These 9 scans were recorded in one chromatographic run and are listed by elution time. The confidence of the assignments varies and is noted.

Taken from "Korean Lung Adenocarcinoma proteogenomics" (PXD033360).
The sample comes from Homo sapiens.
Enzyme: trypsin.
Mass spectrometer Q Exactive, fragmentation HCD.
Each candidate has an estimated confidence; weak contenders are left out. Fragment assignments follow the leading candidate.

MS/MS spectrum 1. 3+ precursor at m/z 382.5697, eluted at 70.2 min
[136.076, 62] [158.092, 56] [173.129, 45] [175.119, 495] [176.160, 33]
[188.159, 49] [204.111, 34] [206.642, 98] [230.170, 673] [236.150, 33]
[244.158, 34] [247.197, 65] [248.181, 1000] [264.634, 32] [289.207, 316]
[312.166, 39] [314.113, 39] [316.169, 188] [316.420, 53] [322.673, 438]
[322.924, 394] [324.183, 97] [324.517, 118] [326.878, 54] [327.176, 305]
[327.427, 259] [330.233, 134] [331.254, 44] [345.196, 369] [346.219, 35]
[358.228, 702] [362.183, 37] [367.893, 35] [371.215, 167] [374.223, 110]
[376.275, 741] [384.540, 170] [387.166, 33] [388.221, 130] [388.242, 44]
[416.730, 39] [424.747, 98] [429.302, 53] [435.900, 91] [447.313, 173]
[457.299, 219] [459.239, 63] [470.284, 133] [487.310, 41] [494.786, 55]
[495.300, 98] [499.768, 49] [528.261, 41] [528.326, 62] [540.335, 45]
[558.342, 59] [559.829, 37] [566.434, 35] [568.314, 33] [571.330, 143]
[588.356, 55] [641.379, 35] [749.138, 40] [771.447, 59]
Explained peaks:
  175.119 y1
  388.242 y3
  487.310 y4
  244.158 y4 2+
  588.356 y5
  358.228 b1
  457.299 b2
  558.342 b3
  158.092 y1-NH3
  371.215 y3-NH3
  470.284 y4-NH3
  571.330 y5-NH3
  771.447 y7-NH3
  540.335 b3-H2O
  641.379 b4-H2O
  330.233 a1
  429.302 a2
  230.170 intact tag
Candidate: (tmt)-QVTTVGRR (strong)
Modifications: a TMT 6/10/11-plex tag on the N-terminus
Bonds covered: 6 of 7
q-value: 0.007
Species: Homo sapiens

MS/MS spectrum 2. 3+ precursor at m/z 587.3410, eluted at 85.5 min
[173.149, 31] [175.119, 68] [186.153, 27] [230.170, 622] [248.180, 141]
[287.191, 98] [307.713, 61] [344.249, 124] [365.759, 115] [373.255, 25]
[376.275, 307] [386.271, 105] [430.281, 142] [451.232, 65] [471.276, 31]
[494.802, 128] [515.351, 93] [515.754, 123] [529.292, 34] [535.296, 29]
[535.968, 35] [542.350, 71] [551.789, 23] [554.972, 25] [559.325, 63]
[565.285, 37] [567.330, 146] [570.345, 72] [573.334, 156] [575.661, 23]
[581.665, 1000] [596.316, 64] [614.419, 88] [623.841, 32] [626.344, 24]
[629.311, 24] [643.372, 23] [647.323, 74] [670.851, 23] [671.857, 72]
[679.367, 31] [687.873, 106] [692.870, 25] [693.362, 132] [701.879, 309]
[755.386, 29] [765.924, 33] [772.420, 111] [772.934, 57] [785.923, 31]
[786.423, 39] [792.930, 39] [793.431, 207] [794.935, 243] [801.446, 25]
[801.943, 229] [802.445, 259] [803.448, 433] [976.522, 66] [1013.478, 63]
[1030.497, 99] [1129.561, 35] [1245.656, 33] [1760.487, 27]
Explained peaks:
  376.275 y1
  365.759 y4 2+
  430.281 y5 2+
  494.802 y6 2+
  559.325 y7 2+
  623.841 y8 2+
  687.873 y9 2+
  386.271 b1
  643.372 b3
  772.420 b4
  451.232 b5 2+
  1030.497 b6
  515.754 b6 2+
  1129.561 b7
  565.285 b7 2+
  692.870 b9 2+
  515.351 y2-NH3
  614.419 y3-NH3
  307.713 y3-NH3 2+
  679.367 y9-NH3 2+
  626.344 b3-NH3
  755.386 b4-NH3
  1013.478 b6-NH3
  581.665 p-NH3 3+
  230.170 intact tag
Candidate: (tmt)-RQEEEEVVRK(tmt) (very strong)
Modifications: a TMT 6/10/11-plex tag on the N-terminus and a TMT 6/10/11-plex tag on K10
Bonds covered: 8 of 9
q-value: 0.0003
Species: Homo sapiens

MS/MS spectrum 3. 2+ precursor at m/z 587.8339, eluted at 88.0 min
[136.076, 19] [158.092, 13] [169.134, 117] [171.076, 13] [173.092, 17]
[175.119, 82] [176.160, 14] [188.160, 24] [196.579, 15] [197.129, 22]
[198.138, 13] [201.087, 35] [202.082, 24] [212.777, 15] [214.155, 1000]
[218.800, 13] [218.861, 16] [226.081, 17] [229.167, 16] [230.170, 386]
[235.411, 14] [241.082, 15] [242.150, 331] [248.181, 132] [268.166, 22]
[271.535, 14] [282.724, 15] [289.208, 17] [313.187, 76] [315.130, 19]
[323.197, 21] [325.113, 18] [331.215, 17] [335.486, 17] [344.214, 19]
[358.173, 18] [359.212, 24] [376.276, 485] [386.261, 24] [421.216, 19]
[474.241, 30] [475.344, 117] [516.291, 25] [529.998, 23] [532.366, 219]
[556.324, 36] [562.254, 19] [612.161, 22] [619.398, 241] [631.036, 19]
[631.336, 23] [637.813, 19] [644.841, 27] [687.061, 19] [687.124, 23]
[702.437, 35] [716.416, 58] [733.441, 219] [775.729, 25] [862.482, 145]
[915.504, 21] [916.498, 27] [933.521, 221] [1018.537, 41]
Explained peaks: nothing assigned
Candidate: unidentified

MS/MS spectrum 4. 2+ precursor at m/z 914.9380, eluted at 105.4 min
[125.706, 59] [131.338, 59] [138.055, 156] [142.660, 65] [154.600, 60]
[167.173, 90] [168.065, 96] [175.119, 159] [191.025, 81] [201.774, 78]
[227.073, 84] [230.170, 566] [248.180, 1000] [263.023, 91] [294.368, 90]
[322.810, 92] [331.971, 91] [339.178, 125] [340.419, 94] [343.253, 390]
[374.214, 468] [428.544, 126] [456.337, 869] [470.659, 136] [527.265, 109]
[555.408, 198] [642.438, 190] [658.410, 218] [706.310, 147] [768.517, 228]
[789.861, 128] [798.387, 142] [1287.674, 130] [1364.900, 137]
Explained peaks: nothing assigned
Candidate: no reliable match

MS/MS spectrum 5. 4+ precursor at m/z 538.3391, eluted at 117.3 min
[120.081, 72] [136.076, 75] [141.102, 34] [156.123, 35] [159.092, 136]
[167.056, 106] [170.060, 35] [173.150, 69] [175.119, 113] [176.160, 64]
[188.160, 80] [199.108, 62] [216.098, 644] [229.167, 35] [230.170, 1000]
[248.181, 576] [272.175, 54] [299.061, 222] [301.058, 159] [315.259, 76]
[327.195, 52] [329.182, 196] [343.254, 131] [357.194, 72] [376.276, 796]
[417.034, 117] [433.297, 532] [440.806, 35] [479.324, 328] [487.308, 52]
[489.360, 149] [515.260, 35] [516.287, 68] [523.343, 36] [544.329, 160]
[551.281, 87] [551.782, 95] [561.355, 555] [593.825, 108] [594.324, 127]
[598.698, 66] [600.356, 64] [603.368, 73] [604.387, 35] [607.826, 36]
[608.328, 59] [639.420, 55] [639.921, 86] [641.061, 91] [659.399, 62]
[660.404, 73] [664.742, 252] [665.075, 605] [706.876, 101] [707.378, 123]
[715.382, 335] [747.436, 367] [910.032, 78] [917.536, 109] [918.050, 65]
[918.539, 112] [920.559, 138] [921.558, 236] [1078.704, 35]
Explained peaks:
  376.276 y1
  440.806 y3 2+
  1078.704 y5
  479.324 y6 3+
  603.368 y9 3+
  343.254 b1
  600.356 b3
  715.382 b4
  315.259 a1
  120.081 F immonium
  230.170 intact tag
Candidate: (tmt)-LQEDK(tmt)PTFK(tmt)K(tmt) (moderate)

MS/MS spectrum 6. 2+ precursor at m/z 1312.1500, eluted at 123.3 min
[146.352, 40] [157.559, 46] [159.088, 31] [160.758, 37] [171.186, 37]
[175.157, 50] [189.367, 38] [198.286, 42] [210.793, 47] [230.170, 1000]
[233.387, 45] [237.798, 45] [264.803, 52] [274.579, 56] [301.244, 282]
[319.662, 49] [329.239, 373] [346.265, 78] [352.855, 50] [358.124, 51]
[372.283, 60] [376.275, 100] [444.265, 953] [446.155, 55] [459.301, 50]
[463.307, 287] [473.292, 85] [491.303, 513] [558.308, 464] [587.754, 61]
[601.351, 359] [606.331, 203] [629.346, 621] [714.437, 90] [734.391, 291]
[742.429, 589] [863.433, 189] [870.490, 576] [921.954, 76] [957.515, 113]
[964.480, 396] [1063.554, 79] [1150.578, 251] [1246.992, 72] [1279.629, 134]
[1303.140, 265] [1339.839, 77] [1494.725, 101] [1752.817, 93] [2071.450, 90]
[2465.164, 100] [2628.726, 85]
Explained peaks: nothing assigned
Candidate: none found

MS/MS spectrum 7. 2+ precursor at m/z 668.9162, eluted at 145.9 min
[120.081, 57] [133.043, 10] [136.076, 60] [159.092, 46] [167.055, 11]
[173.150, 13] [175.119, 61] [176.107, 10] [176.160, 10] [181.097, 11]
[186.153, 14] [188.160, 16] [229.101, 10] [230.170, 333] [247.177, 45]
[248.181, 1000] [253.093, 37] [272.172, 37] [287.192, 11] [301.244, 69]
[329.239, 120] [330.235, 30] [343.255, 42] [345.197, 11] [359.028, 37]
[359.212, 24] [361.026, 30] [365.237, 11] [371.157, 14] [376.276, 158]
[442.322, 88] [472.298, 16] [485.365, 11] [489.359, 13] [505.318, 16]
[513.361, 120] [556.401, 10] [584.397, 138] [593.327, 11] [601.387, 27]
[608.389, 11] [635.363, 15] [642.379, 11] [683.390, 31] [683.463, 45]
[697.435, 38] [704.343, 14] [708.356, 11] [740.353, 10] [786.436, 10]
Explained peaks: nothing assigned
Candidate: no confident match

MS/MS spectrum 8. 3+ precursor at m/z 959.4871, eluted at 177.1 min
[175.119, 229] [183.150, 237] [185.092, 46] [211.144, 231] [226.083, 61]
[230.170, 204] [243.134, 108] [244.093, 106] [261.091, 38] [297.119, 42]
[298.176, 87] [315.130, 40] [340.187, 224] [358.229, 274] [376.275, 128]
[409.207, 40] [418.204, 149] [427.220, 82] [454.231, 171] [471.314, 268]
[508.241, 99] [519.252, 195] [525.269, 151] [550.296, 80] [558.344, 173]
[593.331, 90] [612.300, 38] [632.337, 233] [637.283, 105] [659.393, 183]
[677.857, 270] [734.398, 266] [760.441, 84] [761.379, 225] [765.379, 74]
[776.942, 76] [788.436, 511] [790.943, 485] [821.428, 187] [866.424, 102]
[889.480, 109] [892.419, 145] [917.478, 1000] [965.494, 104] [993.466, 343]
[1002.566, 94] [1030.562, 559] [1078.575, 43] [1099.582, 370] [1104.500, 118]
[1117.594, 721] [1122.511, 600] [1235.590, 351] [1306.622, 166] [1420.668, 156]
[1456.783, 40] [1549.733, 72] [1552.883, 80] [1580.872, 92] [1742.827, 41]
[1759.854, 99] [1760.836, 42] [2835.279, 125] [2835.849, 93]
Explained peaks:
  175.119 y1
  418.204 y3
  519.252 y4
  632.337 y5
  761.379 y6
  892.419 y7
  993.466 y8
  1122.511 y9
  1235.590 y10
  1306.622 y11
  1420.668 y12
  1759.854 y15
  358.229 b1
  471.314 b2
  558.344 b3
  659.393 b4
  788.436 b5
  917.478 b6
  1030.562 b7
  1117.594 b8
  1456.783 b11
  1104.500 y9-H2O
  1742.827 y15-NH3
  1099.582 b8-H2O
  760.441 a5
  889.480 a6
  1002.566 a7
  183.150 int PL-CO
  185.092 int SP
  211.144 int PL
  226.083 int EN-H2O
  243.134 int EI
  244.093 int EN
  261.091 int ME
  297.119 int ENA-H2O
  298.176 int ISP
  315.130 int ENA
  340.187 int PLE
  427.220 int EISP
  454.231 int PLEN
  525.269 int PLENA
  230.170 intact tag
Candidate: (tmt)-QISTEEISPLENAIETMELTNER (very strong)
Modifications: a TMT 6/10/11-plex tag on the N-terminus
Bonds covered: 19 of 22
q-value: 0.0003
Species: Homo sapiens

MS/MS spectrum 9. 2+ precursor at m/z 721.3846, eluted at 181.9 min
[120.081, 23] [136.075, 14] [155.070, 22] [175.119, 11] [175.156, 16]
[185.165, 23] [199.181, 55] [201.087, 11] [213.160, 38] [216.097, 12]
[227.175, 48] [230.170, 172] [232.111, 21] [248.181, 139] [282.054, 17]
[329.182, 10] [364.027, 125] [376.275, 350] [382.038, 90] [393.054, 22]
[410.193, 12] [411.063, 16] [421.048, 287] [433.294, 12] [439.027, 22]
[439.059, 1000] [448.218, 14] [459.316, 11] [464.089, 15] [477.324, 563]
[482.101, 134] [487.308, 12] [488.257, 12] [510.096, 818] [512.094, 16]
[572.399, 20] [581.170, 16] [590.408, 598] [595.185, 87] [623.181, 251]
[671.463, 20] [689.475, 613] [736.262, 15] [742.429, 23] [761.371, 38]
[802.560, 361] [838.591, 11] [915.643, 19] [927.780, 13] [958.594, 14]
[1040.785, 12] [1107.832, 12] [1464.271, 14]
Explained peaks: nothing assigned
Candidate: not identified